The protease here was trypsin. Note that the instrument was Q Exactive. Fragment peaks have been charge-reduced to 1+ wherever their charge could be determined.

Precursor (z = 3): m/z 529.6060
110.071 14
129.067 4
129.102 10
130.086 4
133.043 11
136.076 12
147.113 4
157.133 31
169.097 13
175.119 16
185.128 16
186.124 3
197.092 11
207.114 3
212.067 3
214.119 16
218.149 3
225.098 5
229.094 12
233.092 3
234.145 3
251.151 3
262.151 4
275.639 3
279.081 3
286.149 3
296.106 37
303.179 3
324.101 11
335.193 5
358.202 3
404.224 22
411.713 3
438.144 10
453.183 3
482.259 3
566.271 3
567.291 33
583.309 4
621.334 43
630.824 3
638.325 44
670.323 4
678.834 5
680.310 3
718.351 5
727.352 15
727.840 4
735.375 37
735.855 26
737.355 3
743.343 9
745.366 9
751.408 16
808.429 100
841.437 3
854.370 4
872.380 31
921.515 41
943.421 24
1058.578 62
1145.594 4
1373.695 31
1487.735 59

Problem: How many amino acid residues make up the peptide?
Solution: The peptide has 14 residues.

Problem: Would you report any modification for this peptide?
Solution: None.

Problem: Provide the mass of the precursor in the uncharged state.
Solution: Subtract 1.00728 from the m/z and multiply the result by 3: 1585.796 Da.

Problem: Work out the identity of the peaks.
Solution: 110.071 imm(H); 136.076 imm(Y); 157.133 int. LA-CO; 175.119 y_1; 185.128 int. LA; 186.124 a_2; 197.092 b_2-NH3; 214.119 b_2; 225.098 int. SH; 229.094 int. NN; 251.151 int. HL; 275.639 y_4-NH3++; 286.149 y_2-NH3; 303.179 y_2; 404.224 y_3; 453.183 int. NNSH; 567.291 y_4; 621.334 y_11-H2O++; 638.325 y_5; 678.834 y_12-NH3++; 735.375 y_13-H2O++; 735.855 y_13-NH3++; 751.408 y_6; 808.429 y_7; 921.515 y_8; 1058.578 y_9; 1145.594 y_10; 1373.695 y_12; 1487.735 y_13

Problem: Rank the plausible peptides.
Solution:
1. VNNNSHLGLAYTQR | confident, 99%

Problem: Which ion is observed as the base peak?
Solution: The signal at m/z 808.429 is annotated y_7: the last 7 residues (GLAYTQR), charge 1+.